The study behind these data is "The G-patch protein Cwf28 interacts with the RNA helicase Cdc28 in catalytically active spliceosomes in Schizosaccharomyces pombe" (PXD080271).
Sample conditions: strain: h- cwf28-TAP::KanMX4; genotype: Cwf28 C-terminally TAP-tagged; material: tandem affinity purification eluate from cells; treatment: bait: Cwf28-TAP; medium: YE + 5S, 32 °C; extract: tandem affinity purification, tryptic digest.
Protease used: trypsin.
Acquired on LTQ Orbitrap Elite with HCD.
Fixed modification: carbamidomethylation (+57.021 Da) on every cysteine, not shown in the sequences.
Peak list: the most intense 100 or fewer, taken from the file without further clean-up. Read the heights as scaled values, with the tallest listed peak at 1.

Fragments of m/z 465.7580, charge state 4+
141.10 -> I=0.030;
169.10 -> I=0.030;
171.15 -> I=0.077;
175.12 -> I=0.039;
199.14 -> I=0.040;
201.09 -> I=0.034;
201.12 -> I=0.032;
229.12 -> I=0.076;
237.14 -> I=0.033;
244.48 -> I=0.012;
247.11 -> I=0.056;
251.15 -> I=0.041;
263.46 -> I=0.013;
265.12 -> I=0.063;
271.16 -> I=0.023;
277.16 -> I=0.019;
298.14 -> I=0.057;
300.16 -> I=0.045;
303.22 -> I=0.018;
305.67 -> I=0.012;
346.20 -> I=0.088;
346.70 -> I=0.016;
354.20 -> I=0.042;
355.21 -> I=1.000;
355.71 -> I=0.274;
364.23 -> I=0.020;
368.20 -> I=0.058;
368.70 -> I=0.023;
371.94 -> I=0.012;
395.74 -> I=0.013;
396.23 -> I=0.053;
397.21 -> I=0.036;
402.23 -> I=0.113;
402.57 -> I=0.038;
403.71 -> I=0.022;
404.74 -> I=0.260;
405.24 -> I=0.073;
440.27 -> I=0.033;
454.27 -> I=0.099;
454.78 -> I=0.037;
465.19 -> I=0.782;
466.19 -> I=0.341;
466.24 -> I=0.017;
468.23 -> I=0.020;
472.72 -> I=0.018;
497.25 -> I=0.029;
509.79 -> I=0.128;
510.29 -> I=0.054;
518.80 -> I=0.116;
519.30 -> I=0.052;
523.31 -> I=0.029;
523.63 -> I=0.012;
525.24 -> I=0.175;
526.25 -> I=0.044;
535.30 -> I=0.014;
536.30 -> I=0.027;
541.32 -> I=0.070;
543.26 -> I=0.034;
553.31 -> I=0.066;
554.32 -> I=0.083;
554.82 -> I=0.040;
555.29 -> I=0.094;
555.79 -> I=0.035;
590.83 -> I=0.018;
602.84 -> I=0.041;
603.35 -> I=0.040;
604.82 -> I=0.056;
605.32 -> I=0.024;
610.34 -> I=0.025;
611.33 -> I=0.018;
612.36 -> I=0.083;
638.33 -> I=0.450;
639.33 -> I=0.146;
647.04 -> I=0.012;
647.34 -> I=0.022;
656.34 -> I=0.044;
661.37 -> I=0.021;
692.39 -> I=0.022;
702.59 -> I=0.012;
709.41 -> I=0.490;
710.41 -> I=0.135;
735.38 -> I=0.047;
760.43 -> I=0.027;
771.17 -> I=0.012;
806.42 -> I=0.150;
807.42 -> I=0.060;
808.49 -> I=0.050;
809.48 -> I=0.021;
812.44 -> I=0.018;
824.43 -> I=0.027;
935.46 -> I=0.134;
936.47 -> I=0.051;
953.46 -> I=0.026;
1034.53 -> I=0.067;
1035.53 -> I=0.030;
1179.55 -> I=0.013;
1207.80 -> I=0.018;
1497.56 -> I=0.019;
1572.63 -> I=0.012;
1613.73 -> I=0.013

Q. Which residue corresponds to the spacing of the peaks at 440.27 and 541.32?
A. The residue matching the gap of 101.05 is threonine (T), residue mass 101.05.

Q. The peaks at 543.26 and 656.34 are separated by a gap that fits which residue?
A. Observed 113.08, residue mass 113.08, matched to leucine or isoleucine (L/I).

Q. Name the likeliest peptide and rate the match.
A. EYLHLPAEVVPATHKR
Est. probability: 99%
Alternative assignments: nothing close

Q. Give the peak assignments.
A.
141.10 → PA-CO internal
169.10 → PA internal
171.15 → VV-CO internal
175.12 → y1
199.14 → VV internal
201.09 → AE internal
201.12 → EV-CO internal
229.12 → EV internal
237.14 → y6+++
251.15 → LH internal
265.12 → a2
271.16 → y4++
298.14 → PAE internal
300.16 → AEV internal
303.22 → y2
346.20 → y9+++
346.70 → y6-NH3++
355.21 → y6++
355.71 → y6++ iso1
364.23 → LHL internal
368.20 → b6-H2O++
368.70 → b6-H2O++ iso1
395.74 → y7-H2O++
396.23 → y7-NH3++
397.21 → PAEV internal
402.23 → y11+++
402.57 → y11+++ iso1
403.71 → b7-H2O++
404.74 → y7++
405.24 → y7++ iso1
440.27 → y3
454.27 → y8++
454.78 → y8++ iso1
468.23 → b8-H2O++
509.79 → y9-H2O++
510.29 → y9-H2O++ iso1
518.80 → y9++
519.30 → y9++ iso1
523.31 → y14+++
525.24 → b4-H2O
526.25 → b4-H2O iso1
535.30 → PATHK internal
541.32 → y4
543.26 → b4
554.32 → y10++
554.82 → y10++ iso1
602.84 → y11++
603.35 → y11++ iso1
612.36 → y5
638.33 → b5-H2O
639.33 → b5-H2O iso1
656.34 → b5
692.39 → y6-NH3
709.41 → y6
710.41 → y6 iso1
735.38 → b6-H2O
806.42 → b7-H2O
807.42 → b7-H2O iso1
808.49 → y7
824.43 → b7
935.46 → b8-H2O
936.47 → b8-H2O iso1
953.46 → b8
1034.53 → b9-H2O
1035.53 → b9-H2O iso1

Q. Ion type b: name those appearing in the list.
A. b4, b5, b7 and b8.

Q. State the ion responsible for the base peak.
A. At m/z 355.21 the ion is y6++, which denotes the last 6 residues (PATHKR), charge 2+.

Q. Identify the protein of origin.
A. Small ribosomal subunit protein eS10A (rps1001, O14112), residues 78 to 93 (other genes whose proteins hold it: 1).